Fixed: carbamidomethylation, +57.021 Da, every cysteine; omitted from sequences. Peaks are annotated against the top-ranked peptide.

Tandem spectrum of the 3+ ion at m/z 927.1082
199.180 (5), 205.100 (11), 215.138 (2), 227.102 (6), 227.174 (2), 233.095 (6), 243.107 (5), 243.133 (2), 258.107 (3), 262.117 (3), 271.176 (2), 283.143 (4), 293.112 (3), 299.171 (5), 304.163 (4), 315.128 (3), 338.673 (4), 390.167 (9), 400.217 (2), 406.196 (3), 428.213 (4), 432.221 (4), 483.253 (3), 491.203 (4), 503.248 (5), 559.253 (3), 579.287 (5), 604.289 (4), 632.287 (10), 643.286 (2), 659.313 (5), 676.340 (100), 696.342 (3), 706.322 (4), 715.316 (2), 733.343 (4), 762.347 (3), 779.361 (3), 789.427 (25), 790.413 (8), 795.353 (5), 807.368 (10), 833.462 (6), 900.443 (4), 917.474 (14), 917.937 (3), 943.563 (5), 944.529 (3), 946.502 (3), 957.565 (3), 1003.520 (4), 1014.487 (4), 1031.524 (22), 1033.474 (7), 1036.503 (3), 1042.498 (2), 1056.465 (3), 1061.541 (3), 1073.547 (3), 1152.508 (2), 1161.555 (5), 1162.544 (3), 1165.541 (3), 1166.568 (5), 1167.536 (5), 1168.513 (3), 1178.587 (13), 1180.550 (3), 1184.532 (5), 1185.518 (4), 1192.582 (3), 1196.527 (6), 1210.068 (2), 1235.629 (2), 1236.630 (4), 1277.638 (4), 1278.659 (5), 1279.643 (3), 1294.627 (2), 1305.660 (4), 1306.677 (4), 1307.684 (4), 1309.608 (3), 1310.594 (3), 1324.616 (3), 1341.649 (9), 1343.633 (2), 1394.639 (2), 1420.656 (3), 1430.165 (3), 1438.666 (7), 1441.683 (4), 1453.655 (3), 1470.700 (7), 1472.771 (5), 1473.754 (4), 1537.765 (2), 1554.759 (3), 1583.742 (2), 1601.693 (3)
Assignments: 304.16 y(2) | 432.22 y(3) | 579.29 y(4) | 676.34 y(5) | 338.67 y(5)^2+ | 789.43 y(6) | 917.47 y(7) | 1031.52 y(8) | 1178.59 y(9) | 1341.65 y(10) | 1470.70 y(11) | 299.17 b(3) | 428.21 b(4) | 559.25 b(5) | 706.32 b(6) | 807.37 b(7) | 1033.47 b(9) | 1196.53 b(10) | 1309.61 b(11) | 1438.67 b(12) | 659.31 y(5)-17 | 900.44 y(7)-17 | 1014.49 y(8)-17 | 1161.56 y(9)-17 | 1324.62 y(10)-17 | 1453.66 y(11)-17 | 1167.54 y(18)-18^2+ | 1420.66 b(12)-18 | 271.18 a(3) | 400.22 a(4) | 215.14 internal IE-28 | 227.10 internal PE | 243.11 internal NQ | 243.13 internal IE | 258.11 internal QE | 262.12 internal FN | 293.11 internal EY | 315.13 internal GQE | 390.17 internal PEY | 406.20 internal EYI | 503.25 internal PEYI | 632.29 internal PEYIE | 795.35 internal PEYIEY
Best candidate: LGQEMFTPEYIEYFNQLPFQER
Probability correct: 99%
Mods: none
Molecular formula: C129H183N29O38S
Calculated mass: 2778.3000 Da
Precursor error: +1.0 ppm
Intensity explained: 64%
Backbone bonds with an ion: 17 of 21
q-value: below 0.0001
Neutral mass: 2778.303 Da
Order not fixed by the main ion series: L1-Q3, P8-E9, E21-R22

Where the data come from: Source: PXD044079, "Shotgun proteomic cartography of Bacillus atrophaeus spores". Sample source (organism): Bacillus atrophaeus ATCC 9372. Experimental condition: strain: ATCC 9372; material: spores; extract: SDS-PAGE single band, trypsin digest. The protein sample was treated with trypsin for digestion. The experiment used Q Exactive HF as its mass spectrometer.